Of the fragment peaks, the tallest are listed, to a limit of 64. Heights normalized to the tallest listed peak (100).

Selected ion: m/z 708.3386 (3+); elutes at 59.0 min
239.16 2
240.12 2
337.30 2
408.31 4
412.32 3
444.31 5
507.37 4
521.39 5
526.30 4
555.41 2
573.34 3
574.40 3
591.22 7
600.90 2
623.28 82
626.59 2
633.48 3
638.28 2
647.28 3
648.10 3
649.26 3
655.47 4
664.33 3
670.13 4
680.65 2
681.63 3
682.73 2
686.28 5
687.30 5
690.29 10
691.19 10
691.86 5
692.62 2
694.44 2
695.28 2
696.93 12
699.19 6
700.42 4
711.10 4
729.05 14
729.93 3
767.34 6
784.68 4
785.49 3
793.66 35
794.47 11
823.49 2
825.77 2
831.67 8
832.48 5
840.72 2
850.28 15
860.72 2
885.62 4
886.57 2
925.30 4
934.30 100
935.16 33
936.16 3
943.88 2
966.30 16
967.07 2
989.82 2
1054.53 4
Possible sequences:
1) QQPAIEFEEVEHLEGPDR, 0.99
Chemical formula: C92H139N25O33 | Calculated monoisotopic mass: 2121.9967 Da | Precursor mass error: -1.3 ppm | Share of listed intensity explained: 57% | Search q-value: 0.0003 | Protein: dUTP diphosphatase (SAMN02745229_01056, A0A1M5WL01) | Organism: Butyrivibrio fibrisolvens | Measured neutral mass: 2121.994 Da | Stretches of unproven order: V10-E11, G15-R18
Assigned peaks:
mz,ion
239.16,b2-H2O
444.31,y4
526.30,y9^2
573.34,y5
623.28,y16^3
655.47,y11^2
686.28,y6
729.05,y12^2
793.66,y13^2
823.49,y7
850.28,y14^2
885.62,y15^2
934.30,y16^2
966.30,b17-H2O^2 or b17-NH3^2

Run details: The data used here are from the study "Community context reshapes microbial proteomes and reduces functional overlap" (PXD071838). Peptides were produced with trypsin as the protease. Acquired with CID fragmentation. Fragment tolerance: 0.5 m/z.